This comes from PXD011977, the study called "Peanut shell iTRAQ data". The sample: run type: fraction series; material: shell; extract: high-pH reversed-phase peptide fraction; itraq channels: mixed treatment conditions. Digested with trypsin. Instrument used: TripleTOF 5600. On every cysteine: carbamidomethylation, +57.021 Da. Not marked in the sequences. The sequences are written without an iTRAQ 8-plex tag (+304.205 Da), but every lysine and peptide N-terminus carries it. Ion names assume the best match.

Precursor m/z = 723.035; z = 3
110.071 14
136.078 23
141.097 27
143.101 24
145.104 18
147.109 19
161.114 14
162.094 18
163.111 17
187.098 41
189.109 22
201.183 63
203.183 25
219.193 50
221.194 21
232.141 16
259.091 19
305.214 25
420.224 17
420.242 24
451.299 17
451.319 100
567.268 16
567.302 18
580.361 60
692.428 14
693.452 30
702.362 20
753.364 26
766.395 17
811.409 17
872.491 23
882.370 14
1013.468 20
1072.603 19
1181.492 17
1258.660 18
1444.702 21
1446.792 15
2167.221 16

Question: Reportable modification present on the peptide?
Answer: Yes, as follows: oxidation on M2.

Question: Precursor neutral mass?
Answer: Multiplying (m/z − 1.00728) by 3 gives a neutral mass of 2166.083 Da.

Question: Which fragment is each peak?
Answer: 451.319 [y1 +K] | 580.361 [y2 +E] | 693.452 [y3 +L] | 420.242 [b1 +D] | 567.268 [b2 +M(+15.99)] | 753.364 [b3 +W] | 1181.492 [b7-H2O] | 305.214 [whole tag]

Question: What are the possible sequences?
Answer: DM(+15.99)WEETSFQLEK (confidence 99%)